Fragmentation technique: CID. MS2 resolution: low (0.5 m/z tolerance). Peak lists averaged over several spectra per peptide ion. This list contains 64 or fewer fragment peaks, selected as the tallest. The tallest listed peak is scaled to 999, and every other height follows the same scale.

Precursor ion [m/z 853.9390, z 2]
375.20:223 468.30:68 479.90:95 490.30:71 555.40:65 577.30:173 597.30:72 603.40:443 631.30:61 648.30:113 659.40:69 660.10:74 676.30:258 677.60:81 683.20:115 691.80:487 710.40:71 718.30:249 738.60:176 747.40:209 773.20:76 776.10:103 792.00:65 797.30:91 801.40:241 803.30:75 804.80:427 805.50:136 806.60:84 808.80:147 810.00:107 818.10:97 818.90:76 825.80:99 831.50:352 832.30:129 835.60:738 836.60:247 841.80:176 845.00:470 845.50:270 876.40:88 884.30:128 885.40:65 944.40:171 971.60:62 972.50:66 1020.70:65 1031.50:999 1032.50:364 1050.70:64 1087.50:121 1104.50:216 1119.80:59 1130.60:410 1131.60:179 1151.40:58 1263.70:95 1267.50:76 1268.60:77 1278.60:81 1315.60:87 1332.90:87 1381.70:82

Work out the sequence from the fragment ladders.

The precursor ion (m/z 853.9390, charge 2+) has a neutral mass of 1705.863 Da.

Reading from the C-terminal end, the y series starts at water plus a proton (19.018):
y 375.20: +356.18 = a gap (residues unknown)
y 490.30: +115.10 = D
y 603.40: +113.10 = L/I
y 718.30: +114.90 = D
y 831.50: +113.20 = L/I
y 944.40: +112.90 = L/I
y 1031.50: +87.10 = S
y 1130.60: +99.10 = V
y 1267.50: +136.90 = H
y 1381.70: +114.20 = N
MH+ - last y ion: 325.17 = a gap (residues unknown)

Series: b; read from: N-terminus; start: a proton (1.007):
b 577.30: +576.29 = a gap (residues unknown)
b 676.30: +99.00 = V
b 876.40: +200.10 = a gap consistent with A + E, or C + P, or L/I + S, or T + V
b 1104.50: +228.10 = a gap consistent with D + L/I, or E + V, or M + P, or N + N

The steps fix [gap 325.17]NHVSLLDLD[gap 356.18], where a mass stands for residues that they leave open. Read L as L or I.

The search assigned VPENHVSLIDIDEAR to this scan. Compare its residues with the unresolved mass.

325.17: VPE, 325.164 by calculation
356.18: EAR, 356.181 by calculation
The peptide's calculated mass is 1705.864 Da.

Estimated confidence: very strong, 99%
What each peak is:
ion	m/z
y3	375.20
y4	490.30
b5	577.30
y5	603.40
a6	648.30
b6-NH3	659.40
b6	676.30
y12 2+	691.80
y6	718.30
y14 2+	804.80
y7	831.50
precursor-H2O 2+	845.00
b8	876.40
y8	944.40
b9-H2O	971.60
b9-NH3	972.50
y9	1031.50
y9 iso1	1032.50
b10-NH3	1087.50
b10	1104.50
y10	1130.60
y10 iso1	1131.60
y11	1267.50
y11 iso1	1268.60
b12-NH3	1315.60
y12	1381.70